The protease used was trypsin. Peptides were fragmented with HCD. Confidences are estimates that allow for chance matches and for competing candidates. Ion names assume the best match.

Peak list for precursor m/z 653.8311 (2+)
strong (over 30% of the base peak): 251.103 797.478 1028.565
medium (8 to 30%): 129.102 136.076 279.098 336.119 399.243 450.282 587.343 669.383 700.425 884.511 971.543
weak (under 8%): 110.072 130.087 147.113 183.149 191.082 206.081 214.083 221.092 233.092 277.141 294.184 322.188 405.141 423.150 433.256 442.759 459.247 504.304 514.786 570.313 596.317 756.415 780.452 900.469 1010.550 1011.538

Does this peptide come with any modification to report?
No, none to report.

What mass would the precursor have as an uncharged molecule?
1305.648 Da, the result of (m/z minus 1.00728) times 2.

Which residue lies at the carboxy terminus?
Lysine, K.

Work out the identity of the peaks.
147.113 is y1+ +K, 294.184 is y2+ +F, 450.282 is y3+ +R, 587.343 is y4+ +H, 700.425 is y5+ +L, 797.478 is y6+ +P, 399.243 is y6++, 884.511 is y7+ +S, 442.759 is y7++, 971.543 is y8+ +S, 1028.565 is y9+ +G, 514.786 is y9++, 596.317 is y10++ +Y, 279.098 is b2+ +DY, 336.119 is b3+ +G, 423.150 is b4+ +S, 129.102 is y1-H2O+, 130.087 is y1-NH3+, 433.256 is y3-NH3+, 570.313 is y4-NH3+, 780.452 is y6-NH3+, 1010.550 is y9-H2O+, 1011.538 is y9-NH3+, 405.141 is b4-H2O+, 251.103 is a2+, 221.092 is int(YG), 504.304 is int(PLHR), 110.072 is immonium H, 136.076 is immonium Y

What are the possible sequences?
DYGSSPLHRFK - 99%

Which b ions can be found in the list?
b2, b3 and b4.

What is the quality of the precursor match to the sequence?
Calc. m/z 653.8306, error +0.8 ppm.

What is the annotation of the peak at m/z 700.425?
m/z 700.425 is assigned as y5+, that is, the last 5 residues (LHRFK), charge 1+.